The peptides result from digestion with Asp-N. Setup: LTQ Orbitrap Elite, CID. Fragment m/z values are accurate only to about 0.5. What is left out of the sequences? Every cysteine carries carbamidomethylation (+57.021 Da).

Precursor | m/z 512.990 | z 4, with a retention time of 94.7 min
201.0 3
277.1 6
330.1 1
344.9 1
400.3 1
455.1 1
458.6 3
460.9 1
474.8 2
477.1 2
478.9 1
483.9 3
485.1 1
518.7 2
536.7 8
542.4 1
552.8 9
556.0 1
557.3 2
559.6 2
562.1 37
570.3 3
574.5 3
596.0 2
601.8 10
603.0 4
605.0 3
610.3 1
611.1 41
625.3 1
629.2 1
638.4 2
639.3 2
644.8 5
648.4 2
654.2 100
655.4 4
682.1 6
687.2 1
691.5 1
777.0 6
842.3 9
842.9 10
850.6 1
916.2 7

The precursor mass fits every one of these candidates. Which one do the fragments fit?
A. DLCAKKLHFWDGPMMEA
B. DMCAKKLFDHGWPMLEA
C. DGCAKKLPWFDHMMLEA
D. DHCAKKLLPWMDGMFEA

D fits best. Ion types: b and y; matched: 8 for A, 5 for B, 6 for C and 11 for D.

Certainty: 99%
Fragment ions: y_2-H2O 201.0; b_8^2+ 483.9; b_14^3+ 562.1; b_15^3+ 611.1; b_16^3+ 654.2; b_13^2+ 777.0; b_14^2+ 842.9; b_15^2+ 916.2